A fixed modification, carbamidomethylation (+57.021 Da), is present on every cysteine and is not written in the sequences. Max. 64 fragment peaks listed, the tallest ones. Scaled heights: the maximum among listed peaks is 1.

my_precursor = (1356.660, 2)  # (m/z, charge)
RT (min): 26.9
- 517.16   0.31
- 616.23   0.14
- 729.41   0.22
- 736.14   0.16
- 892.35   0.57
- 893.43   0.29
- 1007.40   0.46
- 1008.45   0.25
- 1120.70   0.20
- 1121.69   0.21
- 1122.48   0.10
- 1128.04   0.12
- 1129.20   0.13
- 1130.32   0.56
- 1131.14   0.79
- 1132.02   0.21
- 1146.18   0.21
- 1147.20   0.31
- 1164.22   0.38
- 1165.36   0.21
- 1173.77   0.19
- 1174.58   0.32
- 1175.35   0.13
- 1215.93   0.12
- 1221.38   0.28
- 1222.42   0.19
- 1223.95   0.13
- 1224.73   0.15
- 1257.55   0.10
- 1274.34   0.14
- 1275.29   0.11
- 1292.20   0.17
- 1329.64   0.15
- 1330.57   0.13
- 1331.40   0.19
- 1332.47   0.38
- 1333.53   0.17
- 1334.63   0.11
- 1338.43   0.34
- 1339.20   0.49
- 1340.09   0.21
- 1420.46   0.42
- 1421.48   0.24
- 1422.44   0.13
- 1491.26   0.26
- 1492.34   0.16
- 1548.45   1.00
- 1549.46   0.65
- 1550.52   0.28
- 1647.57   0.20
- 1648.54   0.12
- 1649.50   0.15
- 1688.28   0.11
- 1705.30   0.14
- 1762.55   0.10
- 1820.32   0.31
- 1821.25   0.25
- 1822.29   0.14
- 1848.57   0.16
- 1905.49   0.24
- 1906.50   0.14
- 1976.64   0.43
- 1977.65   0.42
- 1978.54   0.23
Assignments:
* 517.16 = y4
* 616.23 = y5
* 729.41 = y6
* 892.35 = y7
* 1007.40 = y8
* 1420.46 = y12
* 1548.45 = y14
* 1647.57 = y15
* 1848.57 = y17
* 1905.49 = y18
* 1976.64 = y19
* 1130.32 = y22 2+
* 1173.77 = y23 2+
* 1224.73 = y24 2+
* 736.14 = b7
* 1164.22 = b12
* 1292.20 = b14
* 1331.40 = y11-H2O
* 1332.47 = y11-NH3
* 1146.18 = b12-H2O
* 1147.20 = b12-NH3
* 1274.34 = b14-H2O
* 1221.38 = y10 or b13
* 893.43 = y7 M+1
* 1008.45 = y8 M+1
* 1165.36 = b12 M+1
* 1333.53 = y11-NH3 M+1
* 1421.48 = y12 M+1
* 1549.46 = y14 M+1
* 1648.54 = y15 M+1
* 1906.50 = y18 M+1
* 1977.65 = y19 M+1
Proposed sequence: YTTSPADAGSNVGAAQTLDYLVDQVR
Confidence in the match: 0.99
Molecular formula: C116H182N32O43; Monoisotopic mass: 2711.3039 Da; Cleavages seen: 14 of 25; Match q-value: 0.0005; Precursor neutral mass: 2711.305 Da; Order not fixed by the main ion series: Y1-T2, P5-D7, S10-N11, G13-A14, A15-L18, D23-R26

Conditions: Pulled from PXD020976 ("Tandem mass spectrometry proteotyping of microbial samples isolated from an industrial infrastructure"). Cell pellets lysed in LDS buffer with bead-beating, short SDS-PAGE migration, in-gel trypsin digestion, nanoLC C18 gradient, LTQ-Orbitrap XL MS/MS. Protein cleavage by trypsin. Fragment masses are of low resolution, good to about 0.5 m/z.